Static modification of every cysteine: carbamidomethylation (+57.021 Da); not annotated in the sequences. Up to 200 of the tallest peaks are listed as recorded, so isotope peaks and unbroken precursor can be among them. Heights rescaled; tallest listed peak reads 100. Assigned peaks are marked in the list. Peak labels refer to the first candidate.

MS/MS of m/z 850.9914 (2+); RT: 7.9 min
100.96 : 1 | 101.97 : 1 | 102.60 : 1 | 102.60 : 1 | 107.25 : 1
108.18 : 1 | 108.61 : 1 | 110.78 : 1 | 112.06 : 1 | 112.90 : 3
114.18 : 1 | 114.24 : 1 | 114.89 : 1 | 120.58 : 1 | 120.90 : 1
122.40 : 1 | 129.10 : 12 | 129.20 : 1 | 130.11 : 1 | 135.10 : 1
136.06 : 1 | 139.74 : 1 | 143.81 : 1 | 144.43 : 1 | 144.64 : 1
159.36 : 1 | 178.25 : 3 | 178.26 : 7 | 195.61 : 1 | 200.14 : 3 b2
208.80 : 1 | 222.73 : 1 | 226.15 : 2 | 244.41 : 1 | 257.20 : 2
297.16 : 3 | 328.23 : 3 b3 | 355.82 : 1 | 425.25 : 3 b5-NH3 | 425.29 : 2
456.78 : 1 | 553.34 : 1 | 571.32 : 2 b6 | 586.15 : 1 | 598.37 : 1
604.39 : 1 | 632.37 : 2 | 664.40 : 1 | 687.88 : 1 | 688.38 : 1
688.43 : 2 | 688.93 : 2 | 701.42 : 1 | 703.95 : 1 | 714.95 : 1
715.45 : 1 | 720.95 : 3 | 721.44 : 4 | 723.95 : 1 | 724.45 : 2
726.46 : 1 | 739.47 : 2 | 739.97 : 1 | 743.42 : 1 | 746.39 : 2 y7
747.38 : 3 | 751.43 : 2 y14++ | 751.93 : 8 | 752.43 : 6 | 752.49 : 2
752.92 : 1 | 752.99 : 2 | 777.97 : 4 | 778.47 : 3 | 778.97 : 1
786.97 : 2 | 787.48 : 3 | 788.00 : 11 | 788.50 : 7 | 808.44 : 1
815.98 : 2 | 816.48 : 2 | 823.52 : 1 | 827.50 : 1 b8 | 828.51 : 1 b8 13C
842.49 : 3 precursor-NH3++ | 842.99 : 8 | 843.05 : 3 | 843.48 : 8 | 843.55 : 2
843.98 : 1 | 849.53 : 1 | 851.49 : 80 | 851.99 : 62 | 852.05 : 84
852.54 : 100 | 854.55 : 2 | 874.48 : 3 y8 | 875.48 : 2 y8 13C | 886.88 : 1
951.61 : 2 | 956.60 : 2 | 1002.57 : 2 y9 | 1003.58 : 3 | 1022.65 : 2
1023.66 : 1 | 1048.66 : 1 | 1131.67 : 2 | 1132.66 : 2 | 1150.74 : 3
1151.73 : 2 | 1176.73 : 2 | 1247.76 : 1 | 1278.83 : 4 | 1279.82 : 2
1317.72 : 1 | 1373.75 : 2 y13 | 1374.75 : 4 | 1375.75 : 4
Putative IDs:
1. AKKGGEKKKGRSAINE (90%)
PTMs: none
Monoisotopic mass: 1699.9693 Da
Precursor error: -0.6 ppm
Intensity explained: 5%
Backbone bonds with an ion: 6 of 15
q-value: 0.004
From protein: Large ribosomal subunit protein eL31 (RPL31, P62899)
Taxon: Homo sapiens
Measured neutral mass: 1699.968 Da
Cleavage: one end was not made by the enzyme

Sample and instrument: The sample material stems from Homo sapiens. The digesting enzyme was Glu-C. Instrument: Orbitrap Fusion Lumos; fragmentation: HCD.